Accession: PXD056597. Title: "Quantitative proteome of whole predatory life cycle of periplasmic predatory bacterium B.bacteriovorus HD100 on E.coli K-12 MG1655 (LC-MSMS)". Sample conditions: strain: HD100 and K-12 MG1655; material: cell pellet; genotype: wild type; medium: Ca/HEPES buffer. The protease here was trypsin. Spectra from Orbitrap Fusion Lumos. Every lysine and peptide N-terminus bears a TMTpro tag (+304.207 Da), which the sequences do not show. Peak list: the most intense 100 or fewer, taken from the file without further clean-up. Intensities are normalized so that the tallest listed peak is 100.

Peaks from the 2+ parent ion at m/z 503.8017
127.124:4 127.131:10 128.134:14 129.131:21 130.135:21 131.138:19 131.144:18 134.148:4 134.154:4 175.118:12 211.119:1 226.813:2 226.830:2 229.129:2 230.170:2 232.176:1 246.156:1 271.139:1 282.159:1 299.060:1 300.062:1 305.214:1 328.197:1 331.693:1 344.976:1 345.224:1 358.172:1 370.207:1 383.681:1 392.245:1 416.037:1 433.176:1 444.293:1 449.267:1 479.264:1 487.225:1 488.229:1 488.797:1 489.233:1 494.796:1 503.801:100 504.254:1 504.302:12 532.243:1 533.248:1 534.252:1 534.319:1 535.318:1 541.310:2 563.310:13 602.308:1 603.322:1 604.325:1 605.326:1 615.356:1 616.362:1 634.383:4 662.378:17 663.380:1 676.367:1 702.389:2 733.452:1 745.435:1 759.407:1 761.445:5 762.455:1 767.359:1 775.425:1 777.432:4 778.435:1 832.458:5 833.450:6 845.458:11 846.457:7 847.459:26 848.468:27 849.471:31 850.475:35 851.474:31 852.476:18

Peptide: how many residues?
Length: 7 residues.

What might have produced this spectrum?
SGNVVAR (prob. 99%)

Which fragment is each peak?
[(127.124, "tag reporter"), (127.131, "tag reporter"), (128.134, "tag reporter"), (129.131, "tag reporter"), (130.135, "tag reporter"), (131.138, "tag reporter"), (131.144, "tag reporter"), (134.148, "tag reporter"), (134.154, "tag reporter"), (175.118, "y1+"), (229.129, "y2-NH3+"), (246.156, "y2+"), (271.139, "internal-GNV"), (305.214, "whole tag"), (328.197, "y3-NH3+"), (345.224, "y3+"), (370.207, "internal-GNVV"), (392.245, "b1+"), (444.293, "y4+"), (449.267, "b2+"), (494.796, "parent-H2O++"), (503.801, "parent++"), (504.302, "parent++ M+1"), (535.318, "a3+"), (541.310, "y5-NH3+"), (563.310, "b3+"), (615.356, "y6+"), (616.362, "y6+ M+1"), (634.383, "a4+"), (662.378, "b4+"), (663.380, "b4+ M+1"), (733.452, "a5+"), (761.445, "b5+"), (762.455, "b5+ M+1")]